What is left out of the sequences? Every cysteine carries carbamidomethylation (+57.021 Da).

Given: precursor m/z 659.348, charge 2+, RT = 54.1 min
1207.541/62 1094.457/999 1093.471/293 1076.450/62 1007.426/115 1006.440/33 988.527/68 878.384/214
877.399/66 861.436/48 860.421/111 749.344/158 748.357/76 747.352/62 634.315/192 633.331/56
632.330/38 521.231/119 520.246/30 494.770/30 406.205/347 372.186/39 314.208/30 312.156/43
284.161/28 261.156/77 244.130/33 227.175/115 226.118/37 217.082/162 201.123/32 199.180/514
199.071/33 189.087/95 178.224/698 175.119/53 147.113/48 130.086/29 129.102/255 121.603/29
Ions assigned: y1 at 147.11, y2 at 261.16, y5 at 632.33, y6 at 747.35, y8 at 988.53, y8^2+ at 494.77, b2 at 217.08, y1-H2O at 129.10, y1-NH3 at 130.09, y2-NH3 at 244.13, y3-H2O at 372.19, b2-H2O at 199.07, b3-H2O at 312.16, a2 at 189.09
Possible identities:
- DTIKLDLEENK, 0.98
Formula: C56H96N14O22 | Theoretical neutral mass: 1316.6824 Da | Backbone bonds with an ion: 6 of 10 | Measured neutral mass: 1316.681 Da | Cleavage: one end was not made by the enzyme | Stretches of unproven order: D1-T2, K4-L5, L7-E9

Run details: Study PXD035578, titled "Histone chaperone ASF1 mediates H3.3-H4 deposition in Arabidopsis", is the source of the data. Source species: Arabidopsis thaliana. Recorded for this sample: strain: Col-0; method: IP-MS, 140 min gradient, Orbitrap. Peptides were produced with trypsin as the protease. Fragmentation type: HCD.